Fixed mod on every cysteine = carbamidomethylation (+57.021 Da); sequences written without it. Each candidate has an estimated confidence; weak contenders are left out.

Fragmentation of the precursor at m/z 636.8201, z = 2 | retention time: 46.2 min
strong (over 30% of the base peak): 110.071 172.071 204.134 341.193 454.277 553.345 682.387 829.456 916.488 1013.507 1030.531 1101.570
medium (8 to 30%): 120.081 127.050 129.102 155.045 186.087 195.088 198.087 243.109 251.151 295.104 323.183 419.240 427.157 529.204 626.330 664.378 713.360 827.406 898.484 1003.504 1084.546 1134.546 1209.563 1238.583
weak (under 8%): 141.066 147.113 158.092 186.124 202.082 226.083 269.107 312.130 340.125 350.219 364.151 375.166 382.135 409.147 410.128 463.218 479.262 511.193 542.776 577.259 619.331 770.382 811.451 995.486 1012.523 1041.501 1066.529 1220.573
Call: GNANSFEVLHGK, 99%
Elemental formula: C55H85N17O18 | Error: -0.2 ppm | Share of listed intensity explained: 79% | Bonds covered: 10 of 11 | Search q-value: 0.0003 | Precursor neutral mass: 1271.626 Da
Assignments:
y1 147.113
y2 204.134
y3 341.193
y4 454.277
y5 553.345
y6 682.387
y7 829.456
y8 916.488
y9 1030.531
y10 1101.570
b2 172.071
b3 243.109
y1-H2O 129.102
y2-H2O 186.124
y3-H2O 323.183
y6-H2O 664.378
y7-H2O 811.451
y8-H2O 898.484
y9-H2O 1012.523
y9-NH3 1013.507
y10-NH3 1084.546
y10-NH3 2+ 542.776
b2-NH3 155.045
b3-NH3 226.083
b4-NH3 340.125
b5-NH3 427.157
int(NA-CO) 158.092
int(NA) 186.087
int(HG) 195.088
int(NS) 202.082
int(LH) 251.151
int(VLH) 350.219
int(SFE) 364.151
int(SFEV) 463.218
int(EVLH) 479.262
imm H 110.071
imm F 120.081

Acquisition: Proteolytic enzyme: trypsin. MS used: Orbitrap Exploris 480.